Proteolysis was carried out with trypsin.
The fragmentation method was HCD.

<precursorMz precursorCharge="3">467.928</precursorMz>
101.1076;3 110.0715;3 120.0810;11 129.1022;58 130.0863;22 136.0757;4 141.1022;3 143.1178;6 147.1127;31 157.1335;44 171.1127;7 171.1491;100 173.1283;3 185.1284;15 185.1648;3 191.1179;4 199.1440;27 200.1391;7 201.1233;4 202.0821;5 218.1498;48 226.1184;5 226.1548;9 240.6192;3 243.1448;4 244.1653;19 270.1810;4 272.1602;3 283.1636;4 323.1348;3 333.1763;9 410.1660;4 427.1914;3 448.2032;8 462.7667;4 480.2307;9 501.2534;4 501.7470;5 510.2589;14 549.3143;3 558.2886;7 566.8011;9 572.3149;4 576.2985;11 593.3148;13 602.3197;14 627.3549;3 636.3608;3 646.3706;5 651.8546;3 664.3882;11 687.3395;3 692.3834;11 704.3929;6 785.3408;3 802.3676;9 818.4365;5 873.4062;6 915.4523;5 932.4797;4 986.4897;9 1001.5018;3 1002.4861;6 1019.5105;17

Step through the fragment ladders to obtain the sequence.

Precursor record: m/z 467.928 | charge 3+ | neutral mass 1400.762 Da.

y-ion ladder, read starting at the C-terminus, from H2O plus a proton (19.018):
y1 147.1127: +128.0949 = K
y2 218.1498: +71.0371 = A
y3 333.1763: +115.0265 = D
y4 448.2032: +115.0269 = D
y5 576.2985: +128.0953 = K
y6 704.3929: +128.0944 = K
y7 818.4365: +114.0436 = N
y8 932.4797: +114.0432 = N
y9 1019.5105: +87.0308 = S
End of the y ladder to MH+: 382.26 = a gap, left open

Reading the b ions from the N-terminus, with a proton (1.007) as the start:
b2 199.1440: +198.1367 = possibly V + V
b3 270.1810: +71.0370 = A

Given the precursor mass, the b ion at 270.1810 and the y ion at 1019.5105 break bonds that are 113.09 apart: L/I

Reading, N- to C-terminus: [gap 198.1367]ALSNNKKDDAK (unresolved stretches are given as masses). Leu and Ile weigh the same, so both are written L.

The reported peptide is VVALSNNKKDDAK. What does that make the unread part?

VV weighs 198.137, for the gap of 198.1367.
Calculated mass 1400.762 Da; observed 1400.762 Da.

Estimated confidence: secure, 99%
Marked peaks: 101.1076 [Imm-K] | 129.1022 [y1-H2O] | 130.0863 [y1-NH3] | 143.1178 [internal-VA-CO] | 147.1127 [y1] | 157.1335 [internal-AL-CO] | 171.1127 [internal-VA] | 171.1491 [a2] | 185.1284 [internal-AL] | 199.1440 [b2] | 200.1391 [y2-H2O] | 201.1233 [y2-NH3] | 202.0821 [internal-SN] | 218.1498 [y2] | 243.1448 [internal-NK] | 270.1810 [b3] | 272.1602 [internal-ALS] | 333.1763 [y3] | 448.2032 [y4] | 501.2534 [y9-H2O^2+] | 501.7470 [y9-NH3^2+] | 510.2589 [y9^2+] | 558.2886 [y5-H2O] | 566.8011 [y10^2+] | 576.2985 [y5] | 593.3148 [y11-H2O^2+] | 602.3197 [y11^2+] | 651.8546 [y12^2+] | 704.3929 [y6] | 818.4365 [y7] | 915.4523 [y8-NH3] | 932.4797 [y8] | 1001.5018 [y9-H2O] | 1002.4861 [y9-NH3] | 1019.5105 [y9]